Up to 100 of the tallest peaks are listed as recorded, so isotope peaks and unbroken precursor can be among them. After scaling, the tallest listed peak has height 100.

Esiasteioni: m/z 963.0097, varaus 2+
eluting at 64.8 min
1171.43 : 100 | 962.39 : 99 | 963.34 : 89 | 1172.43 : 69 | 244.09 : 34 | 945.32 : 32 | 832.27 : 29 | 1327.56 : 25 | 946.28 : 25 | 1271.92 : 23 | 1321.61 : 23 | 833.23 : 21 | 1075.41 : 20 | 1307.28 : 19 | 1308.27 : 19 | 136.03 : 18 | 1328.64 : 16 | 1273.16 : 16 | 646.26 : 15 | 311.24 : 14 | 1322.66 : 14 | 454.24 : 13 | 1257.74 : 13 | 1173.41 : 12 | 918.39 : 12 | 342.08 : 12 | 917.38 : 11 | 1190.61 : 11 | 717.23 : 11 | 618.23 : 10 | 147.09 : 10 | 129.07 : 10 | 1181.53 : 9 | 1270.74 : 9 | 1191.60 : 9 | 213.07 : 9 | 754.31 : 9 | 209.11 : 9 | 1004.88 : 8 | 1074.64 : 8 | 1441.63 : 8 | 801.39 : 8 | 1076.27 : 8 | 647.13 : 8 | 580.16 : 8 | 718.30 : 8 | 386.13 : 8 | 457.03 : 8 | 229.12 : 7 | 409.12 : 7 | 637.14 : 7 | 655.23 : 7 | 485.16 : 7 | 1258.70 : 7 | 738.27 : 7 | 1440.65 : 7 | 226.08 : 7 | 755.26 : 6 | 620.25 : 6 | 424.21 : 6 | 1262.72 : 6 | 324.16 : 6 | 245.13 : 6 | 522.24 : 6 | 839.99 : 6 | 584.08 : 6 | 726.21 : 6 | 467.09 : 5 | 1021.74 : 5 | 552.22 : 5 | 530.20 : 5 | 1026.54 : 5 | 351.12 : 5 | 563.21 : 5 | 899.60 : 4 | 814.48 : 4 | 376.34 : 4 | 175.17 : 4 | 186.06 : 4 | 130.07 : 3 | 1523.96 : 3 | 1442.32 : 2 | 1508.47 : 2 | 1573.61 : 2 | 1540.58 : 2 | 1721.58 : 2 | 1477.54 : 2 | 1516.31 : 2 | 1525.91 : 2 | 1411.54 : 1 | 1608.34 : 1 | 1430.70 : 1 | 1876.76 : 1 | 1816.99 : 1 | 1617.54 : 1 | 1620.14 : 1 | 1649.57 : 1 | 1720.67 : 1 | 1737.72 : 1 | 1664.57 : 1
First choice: SSPNVLGVPGTDATVVQQR
Estimated probability: 99%
Modifications: none
Formula: C81H137N25O29
Monoisotopic mass: 1924.0014 Da
Explained intensity: 29%
Backbone bonds with an ion: 8 of 18
Observed mass: 1924.005 Da
Residues the ladder does not order: S1-N4, G10-D12, A13-V15, V16-R19
Peak identities: 147.09 [a2], 244.09 [a3], 386.13 [b4], 467.09 [b5-18], 485.16 [b5], 530.20 [y4], 580.16 [b6-18], 637.14 [b7-18], 655.23 [b7], 754.31 [b8], 801.39 [y7], 899.60 [y8-17], 1074.64 [y10], 1171.43 [y11], 1172.43 [y11+i], 1270.74 [y12], 1327.56 [y13], 1328.64 [y13+i], 1440.65 [y14]

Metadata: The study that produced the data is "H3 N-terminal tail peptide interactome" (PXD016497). The sample material stems from Xenopus laevis. The study asks why the histone variant H3.3, and in particular its serine 31, is required for Xenopus gastrulation. Biotinylated H3.3 N-terminal tail peptides (wild type, S31A, phospho-mimic S31D) were used as baits in pull-downs from interphase or mitotic Xenopus egg extracts to identify proteins attracted or repelled by the S31 change. Sample details: material: egg extract; extract: biotinylated H3.3 N-terminal tail peptide pull-down, streptavidin beads. enzyme=trypsin. Precursors were fragmented using HCD; instrument: Orbitrap Fusion. Fragment masses are of low resolution, good to about 0.5 m/z.